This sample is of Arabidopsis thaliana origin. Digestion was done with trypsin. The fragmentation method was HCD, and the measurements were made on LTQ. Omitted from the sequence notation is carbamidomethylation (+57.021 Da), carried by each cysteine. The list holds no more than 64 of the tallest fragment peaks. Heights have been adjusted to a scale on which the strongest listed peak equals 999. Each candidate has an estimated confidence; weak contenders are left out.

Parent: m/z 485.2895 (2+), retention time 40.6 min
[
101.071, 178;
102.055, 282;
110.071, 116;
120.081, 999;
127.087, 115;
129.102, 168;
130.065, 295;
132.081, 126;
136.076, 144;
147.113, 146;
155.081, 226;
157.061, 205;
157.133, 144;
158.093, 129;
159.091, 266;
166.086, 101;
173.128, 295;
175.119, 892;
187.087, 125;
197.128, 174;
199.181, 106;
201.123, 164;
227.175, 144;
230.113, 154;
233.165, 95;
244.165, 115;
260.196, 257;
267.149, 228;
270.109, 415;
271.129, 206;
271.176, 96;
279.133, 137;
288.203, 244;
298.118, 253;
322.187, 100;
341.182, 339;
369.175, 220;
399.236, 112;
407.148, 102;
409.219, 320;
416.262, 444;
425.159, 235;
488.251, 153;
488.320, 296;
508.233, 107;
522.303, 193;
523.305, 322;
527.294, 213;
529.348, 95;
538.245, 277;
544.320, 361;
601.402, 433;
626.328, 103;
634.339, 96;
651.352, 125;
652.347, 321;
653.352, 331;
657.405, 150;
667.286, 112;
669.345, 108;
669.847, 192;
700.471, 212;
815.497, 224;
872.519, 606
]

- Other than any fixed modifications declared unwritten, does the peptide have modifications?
  No, there is none to report.

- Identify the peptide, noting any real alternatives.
  1. PGDVISLLR	90%

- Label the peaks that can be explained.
  127.087 [a2], 155.081 [b2], 158.093 [y1-NH3], 175.119 [y1], 270.109 [b3], 271.176 [y2-NH3], 288.203 [y2], 341.182 [a4], 369.175 [b4], 488.320 [y4], 601.402 [y5], 700.471 [y6], 815.497 [y7], 872.519 [y8]

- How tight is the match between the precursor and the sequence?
  The computed m/z is 485.2900; the error is therefore -1.1 ppm.